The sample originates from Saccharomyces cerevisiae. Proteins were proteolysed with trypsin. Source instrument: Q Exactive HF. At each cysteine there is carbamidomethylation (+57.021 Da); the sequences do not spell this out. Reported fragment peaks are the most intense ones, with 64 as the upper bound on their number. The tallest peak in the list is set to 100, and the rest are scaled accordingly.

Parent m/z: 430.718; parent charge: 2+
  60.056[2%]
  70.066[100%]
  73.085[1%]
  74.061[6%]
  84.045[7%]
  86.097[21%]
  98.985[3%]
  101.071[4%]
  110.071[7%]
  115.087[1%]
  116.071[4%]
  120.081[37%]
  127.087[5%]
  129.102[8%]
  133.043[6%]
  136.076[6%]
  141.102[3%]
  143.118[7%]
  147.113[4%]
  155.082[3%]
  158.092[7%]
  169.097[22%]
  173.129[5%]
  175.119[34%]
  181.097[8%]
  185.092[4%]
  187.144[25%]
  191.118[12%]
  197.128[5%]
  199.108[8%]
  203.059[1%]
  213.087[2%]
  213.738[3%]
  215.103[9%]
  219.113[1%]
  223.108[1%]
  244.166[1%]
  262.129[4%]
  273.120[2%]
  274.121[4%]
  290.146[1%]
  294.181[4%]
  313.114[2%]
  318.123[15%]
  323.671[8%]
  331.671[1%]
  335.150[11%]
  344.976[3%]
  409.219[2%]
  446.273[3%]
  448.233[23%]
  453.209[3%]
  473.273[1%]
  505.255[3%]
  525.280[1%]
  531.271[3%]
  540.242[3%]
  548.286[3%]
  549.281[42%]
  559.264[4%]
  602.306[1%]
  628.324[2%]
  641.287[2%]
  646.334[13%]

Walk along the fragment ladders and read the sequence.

At charge 2+, a precursor m/z of 430.718 gives a neutral mass of 859.421 Da.

y series, reading in from the C-terminus, initial value water plus a proton (19.018):
y1 175.119: +156.101 = R
y2 335.150: +160.031 = C(+57.02)
y3 448.233: +113.083 = L/I
y4 549.281: +101.048 = T
y5 646.334: +97.053 = P
From: last y ion; to: whole peptide (MH+); difference: 214.09 = a gap that could be D + V

What the steps support is [214.09]PTLCR; they leave the rest open. Mass does not tell L from I, so L stands for either.

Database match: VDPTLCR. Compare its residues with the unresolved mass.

The gap of 214.09 is VD, calculated 214.095.
Its calculated mass is 859.422 Da, and the precursor gives 859.421.

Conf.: 99%
Matched peaks:
y1	175.119
y2	335.150
y3	448.233
y4	549.281
y5	646.334
y5++	323.671
b2	215.103
y1-NH3	158.092
y2-NH3	318.123
y4-H2O	531.271
y5-H2O	628.324
int PT-H2O	181.097
int DP-CO	185.092
int PT	199.108
int DP	213.087
int LC	274.121
immonium P	70.066
immonium T	74.061
immonium L/I	86.097
immonium C(cam)	133.043